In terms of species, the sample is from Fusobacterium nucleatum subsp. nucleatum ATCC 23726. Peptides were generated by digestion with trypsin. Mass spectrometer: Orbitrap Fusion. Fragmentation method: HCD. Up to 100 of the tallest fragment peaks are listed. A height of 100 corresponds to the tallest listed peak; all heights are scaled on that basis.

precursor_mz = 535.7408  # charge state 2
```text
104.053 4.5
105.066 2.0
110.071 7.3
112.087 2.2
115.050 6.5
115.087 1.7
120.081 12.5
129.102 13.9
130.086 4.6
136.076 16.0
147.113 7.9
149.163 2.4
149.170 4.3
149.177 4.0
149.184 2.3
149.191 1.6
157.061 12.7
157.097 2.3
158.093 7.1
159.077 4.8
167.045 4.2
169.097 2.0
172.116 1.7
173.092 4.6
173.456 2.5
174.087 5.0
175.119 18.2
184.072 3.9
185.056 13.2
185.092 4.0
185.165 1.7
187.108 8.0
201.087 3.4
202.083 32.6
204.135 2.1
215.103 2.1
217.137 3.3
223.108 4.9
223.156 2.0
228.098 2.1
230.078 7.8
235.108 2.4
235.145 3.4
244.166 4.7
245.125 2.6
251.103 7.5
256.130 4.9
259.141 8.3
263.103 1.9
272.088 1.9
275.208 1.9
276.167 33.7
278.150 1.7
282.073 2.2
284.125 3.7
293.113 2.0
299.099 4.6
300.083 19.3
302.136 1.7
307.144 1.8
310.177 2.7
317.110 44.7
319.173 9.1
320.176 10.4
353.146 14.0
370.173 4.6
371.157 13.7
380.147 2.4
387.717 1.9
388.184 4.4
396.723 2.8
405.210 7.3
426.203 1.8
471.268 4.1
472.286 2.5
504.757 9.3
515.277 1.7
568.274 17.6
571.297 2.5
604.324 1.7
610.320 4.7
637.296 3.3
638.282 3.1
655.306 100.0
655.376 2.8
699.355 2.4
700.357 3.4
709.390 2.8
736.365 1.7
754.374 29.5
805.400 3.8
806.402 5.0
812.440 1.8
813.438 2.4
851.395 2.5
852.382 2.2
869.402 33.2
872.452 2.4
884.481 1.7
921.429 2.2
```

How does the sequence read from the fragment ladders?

Precursor neutral mass is 1069.467 Da (m/z 535.7408, charge state 2+).

Starting from water plus a proton (19.018), the y series reads from the C-terminus:
y1 175.119: +156.101 = R
y2 276.167: +101.048 = T
y3 405.210: +129.043 = E
y4 568.274: +163.064 = Y
y5 655.306: +87.032 = S
y6 754.374: +99.068 = V
y7 869.402: +115.028 = D
From the final y ion to the whole peptide (MH+): 201.07 = maybe N + S; order not shown

b-ion series, N-terminus onward, starting at 1.007 (a proton):
b2 202.083: +201.076 = maybe N + S; order not shown
b3 317.110: +115.027 = D

From these steps alone: [201.076]DVSYETR.

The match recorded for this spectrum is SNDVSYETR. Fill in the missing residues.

201.076 = SN (calculated 201.075)
The peptide's calculated mass is 1069.468 Da.

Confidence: confident, 99%
Fragment ions: imm. R-NH3 = 112.087 | imm. Y = 136.076 | y1-NH3 = 158.093 | int(VS-H2O) = 169.097 | a2 = 174.087 | y1 = 175.119 | b2-H2O = 184.072 | b2-NH3 = 185.056 | int(VS) = 187.108 | b2 = 202.083 | int(DV) = 215.103 | int(SY-CO) = 223.108 | int(ND) = 230.078 | int(SY) = 251.103 | y2-NH3 = 259.141 | y2 = 276.167 | int(DVS-H2O) = 284.125 | int(YE) = 293.113 | b3-H2O = 299.099 | b3-NH3 = 300.083 | int(DVS) = 302.136 | b3 = 317.110 | int(SYE) = 380.147 | y3-NH3 = 388.184 | y3 = 405.210 | y7-H2O(2+) = 426.203 | y4 = 568.274 | y5-H2O = 637.296 | y5-NH3 = 638.282 | y5 = 655.306 | y6-H2O = 736.365 | y6 = 754.374 | y7-H2O = 851.395 | y7-NH3 = 852.382 | y7 = 869.402